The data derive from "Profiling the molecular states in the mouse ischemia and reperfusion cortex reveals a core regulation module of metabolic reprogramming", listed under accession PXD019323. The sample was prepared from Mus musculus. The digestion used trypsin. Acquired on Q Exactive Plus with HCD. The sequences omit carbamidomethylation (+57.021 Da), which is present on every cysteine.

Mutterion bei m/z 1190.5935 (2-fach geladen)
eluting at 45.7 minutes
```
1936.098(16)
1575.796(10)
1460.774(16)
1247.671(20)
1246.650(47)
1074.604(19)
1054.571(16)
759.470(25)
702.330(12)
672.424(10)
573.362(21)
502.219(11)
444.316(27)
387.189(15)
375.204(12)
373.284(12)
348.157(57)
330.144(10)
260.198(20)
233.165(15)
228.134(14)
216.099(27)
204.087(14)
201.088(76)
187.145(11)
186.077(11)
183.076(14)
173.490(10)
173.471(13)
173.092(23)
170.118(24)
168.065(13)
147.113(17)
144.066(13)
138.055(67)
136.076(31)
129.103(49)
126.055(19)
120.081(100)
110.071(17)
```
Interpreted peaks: 120.081 [imm. F]; 201.088 [b2]; 348.157 [b3]; 129.103 [y1-H2O]; 1246.650 [y12]; 444.316 [y4]; 216.099 [internal-NT]; 759.470 [y7]; 173.092 [a2]; 573.362 [y5]; 260.198 [y2]; 1074.604 [y10]; 147.113 [y1]; 1460.774 [y13]; 387.189 [internal-DK[+86.0368]G]; 228.134 [internal-LN]; 183.076 [b2-H2O]; 375.204 [internal-FLN]; 373.284 [y3]; 330.144 [b3-H2O]; 672.424 [y6]; 1575.796 [y14]
Ranking: {"EAFLNTEDK[+86.0368]GDSLDSVEALIK": "90%"}
Modified residues: hydroxyisobutyrylation on K9; Molecular formula: C103H166N24O40; Theoretical neutral mass: 2379.1693 Da; Intensity explained: 65%; Bond coverage: 13 of 20; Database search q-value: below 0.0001; Protein: Spectrin alpha chain, non-erythrocytic 1 (Sptan1, P16546); Position in protein: 1465-1485; Observed mass: 2379.172 Da; Stretches of unproven order: E1-A2, L4-E7, G10-D11, S12-D14